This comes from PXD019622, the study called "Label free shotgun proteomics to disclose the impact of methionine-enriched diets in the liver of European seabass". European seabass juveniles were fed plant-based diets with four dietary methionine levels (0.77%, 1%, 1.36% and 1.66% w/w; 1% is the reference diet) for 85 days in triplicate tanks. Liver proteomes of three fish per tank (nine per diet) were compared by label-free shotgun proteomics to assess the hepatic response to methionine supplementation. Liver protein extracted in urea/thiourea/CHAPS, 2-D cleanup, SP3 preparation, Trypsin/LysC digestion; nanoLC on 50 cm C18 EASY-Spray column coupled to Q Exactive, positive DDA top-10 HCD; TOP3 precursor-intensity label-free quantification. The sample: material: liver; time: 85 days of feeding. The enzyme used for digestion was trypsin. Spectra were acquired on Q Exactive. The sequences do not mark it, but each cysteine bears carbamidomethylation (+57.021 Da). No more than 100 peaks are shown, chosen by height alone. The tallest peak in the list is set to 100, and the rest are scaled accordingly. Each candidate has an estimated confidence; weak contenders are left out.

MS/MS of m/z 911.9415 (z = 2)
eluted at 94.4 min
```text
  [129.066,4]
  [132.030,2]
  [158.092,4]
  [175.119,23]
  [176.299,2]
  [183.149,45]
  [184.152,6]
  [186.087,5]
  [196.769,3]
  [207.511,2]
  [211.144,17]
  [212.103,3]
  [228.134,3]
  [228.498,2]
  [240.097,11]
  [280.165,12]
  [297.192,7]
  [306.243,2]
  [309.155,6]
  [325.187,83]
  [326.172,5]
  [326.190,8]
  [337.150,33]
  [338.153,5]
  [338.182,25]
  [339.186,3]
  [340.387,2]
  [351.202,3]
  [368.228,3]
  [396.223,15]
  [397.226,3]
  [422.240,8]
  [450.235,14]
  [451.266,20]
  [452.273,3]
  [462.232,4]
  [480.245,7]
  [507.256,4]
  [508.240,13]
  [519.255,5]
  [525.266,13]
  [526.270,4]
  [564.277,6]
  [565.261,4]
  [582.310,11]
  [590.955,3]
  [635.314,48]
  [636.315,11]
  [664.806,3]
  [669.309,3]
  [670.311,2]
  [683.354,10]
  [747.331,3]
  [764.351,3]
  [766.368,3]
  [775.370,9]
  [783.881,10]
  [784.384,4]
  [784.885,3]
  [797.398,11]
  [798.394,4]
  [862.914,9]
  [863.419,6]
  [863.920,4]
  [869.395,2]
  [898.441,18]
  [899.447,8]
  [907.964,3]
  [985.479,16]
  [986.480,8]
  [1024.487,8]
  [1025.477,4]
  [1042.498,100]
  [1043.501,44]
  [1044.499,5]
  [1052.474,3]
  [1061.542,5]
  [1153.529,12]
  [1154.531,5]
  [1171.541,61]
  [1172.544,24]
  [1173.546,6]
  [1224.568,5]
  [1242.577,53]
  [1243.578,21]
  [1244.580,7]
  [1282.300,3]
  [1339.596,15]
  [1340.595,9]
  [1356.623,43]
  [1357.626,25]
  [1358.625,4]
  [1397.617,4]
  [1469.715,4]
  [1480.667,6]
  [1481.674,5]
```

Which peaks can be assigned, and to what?
175.12: y1 +R | 338.18: y2 +Y | 451.27: y3 +L | 582.31: y4 +M | 683.35: y5 +T | 797.40: y6 +N | 898.44: y7 +T | 985.48: y8 +S | 1042.50: y9 +G | 1171.54: y10 +E | 1242.58: y11 +A | 1356.62: y12 +N | 1469.72: y13 +L | 783.88: y14²⁺ +P | 158.09: y1-NH3 | 1024.49: y9-H2O | 1025.48: y9-NH3 | 1153.53: y10-H2O | 1339.60: y12-NH3 | 775.37: y14-NH3²⁺ | 240.10: b2-NH3 | 337.15: b3-NH3 | 450.24: b4-NH3 | 564.28: b5-NH3 | 635.31: b6-NH3 | 764.35: b7-NH3 | 183.15: PL-CO internal | 186.09: NA internal | 211.14: PL internal | 228.13: LN internal | 325.19: PLN internal | 396.22: PLNA internal | 525.27: PLNAE internal | 184.15: PL-CO internal M+1 | 326.19: PLN internal M+1 | 338.15: b3-NH3 M+1 | 339.19: y2 M+1 | 397.23: PLNA internal M+1 | 452.27: y3 M+1 | 526.27: PLNAE internal M+1 | 636.32: b6-NH3 M+1 | 784.38: y14²⁺ M+1 | 784.89: y14²⁺ M+2 | 798.39: y6 M+1 | 899.45: y7 M+1 | 986.48: y8 M+1 | 1043.50: y9 M+1 | 1044.50: y9 M+2 | 1154.53: y10-H2O M+1 | 1172.54: y10 M+1 | 1173.55: y10 M+2 | 1243.58: y11 M+1 | 1244.58: y11 M+2 | 1340.60: y12-NH3 M+1 | 1357.63: y12 M+1 | 1358.63: y12 M+2

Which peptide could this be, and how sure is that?
QQPLNAEGSTNTMLYR
Est. probability: 99%

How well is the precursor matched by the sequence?
Theory gives m/z 911.9412; the error is then +0.3 ppm.